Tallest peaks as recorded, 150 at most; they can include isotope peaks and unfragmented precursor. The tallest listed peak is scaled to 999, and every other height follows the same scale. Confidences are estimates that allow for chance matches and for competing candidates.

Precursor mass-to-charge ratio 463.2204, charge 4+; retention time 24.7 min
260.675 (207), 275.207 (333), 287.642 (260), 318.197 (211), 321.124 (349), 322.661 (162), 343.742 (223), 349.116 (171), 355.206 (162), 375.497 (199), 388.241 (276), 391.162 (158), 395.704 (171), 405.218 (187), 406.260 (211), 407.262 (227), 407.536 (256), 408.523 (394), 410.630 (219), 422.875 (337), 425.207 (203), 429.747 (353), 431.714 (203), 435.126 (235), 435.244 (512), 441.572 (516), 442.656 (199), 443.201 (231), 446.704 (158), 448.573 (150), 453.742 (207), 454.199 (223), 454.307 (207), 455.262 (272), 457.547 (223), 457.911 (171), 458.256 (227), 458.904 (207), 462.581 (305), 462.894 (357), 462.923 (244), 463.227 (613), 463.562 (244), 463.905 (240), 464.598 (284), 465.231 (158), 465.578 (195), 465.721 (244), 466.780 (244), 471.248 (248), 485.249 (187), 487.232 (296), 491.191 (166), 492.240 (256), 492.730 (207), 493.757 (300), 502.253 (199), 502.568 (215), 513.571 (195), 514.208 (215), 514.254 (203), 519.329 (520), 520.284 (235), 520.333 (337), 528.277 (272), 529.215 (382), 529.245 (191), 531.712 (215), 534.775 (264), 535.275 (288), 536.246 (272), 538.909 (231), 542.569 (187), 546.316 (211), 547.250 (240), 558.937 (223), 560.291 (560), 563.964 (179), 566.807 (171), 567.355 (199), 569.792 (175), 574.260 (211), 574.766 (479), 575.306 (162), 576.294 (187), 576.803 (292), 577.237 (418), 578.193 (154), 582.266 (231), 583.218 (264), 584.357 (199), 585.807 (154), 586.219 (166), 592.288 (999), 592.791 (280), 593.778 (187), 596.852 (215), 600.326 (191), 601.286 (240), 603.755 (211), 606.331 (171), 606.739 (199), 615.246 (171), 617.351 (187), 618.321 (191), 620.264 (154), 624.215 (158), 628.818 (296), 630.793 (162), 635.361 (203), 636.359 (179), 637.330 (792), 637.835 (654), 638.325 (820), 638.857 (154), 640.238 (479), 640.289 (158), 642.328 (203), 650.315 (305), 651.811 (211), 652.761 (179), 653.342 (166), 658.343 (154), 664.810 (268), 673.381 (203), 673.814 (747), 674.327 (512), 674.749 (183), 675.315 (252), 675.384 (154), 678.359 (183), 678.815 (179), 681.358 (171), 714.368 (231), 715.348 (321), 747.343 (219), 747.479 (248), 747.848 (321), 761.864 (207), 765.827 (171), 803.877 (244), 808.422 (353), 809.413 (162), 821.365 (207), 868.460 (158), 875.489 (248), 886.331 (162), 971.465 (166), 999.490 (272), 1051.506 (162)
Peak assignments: 275.21 is y2 | 395.70 is y6-H2O 2+ | 405.22 is y3-NH3 | 534.78 is y8 2+ | 535.28 is y8 2+ M+1 | 560.29 is y9-CH4SO 2+ | 592.29 is y9 2+ | 592.79 is y9 2+ M+1 | 664.81 is y10-H2O 2+ | 673.81 is y10 2+ | 715.35 is y11-CH4SO 2+ | 747.34 is y11 2+ | 747.85 is y11 2+ M+1 | 808.42 is y6 | 1051.51 is y8-NH3
Proposed peptide: IDQFYDM[+15.9949]IEKEM[+15.9949]KK
Confidence: 90%
PTMs: oxidation on M7 and oxidation on M12
Molecular formula: C81H128N18O27S2
Precursor mass error: -6.1 ppm
Intensity explained: 14%

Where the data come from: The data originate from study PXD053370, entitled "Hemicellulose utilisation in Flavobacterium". In terms of species, the sample is from Flavobacterium sp. F52. The protein sample was treated with trypsin for digestion. The mass spectrometer used for acquisition was Orbitrap Fusion.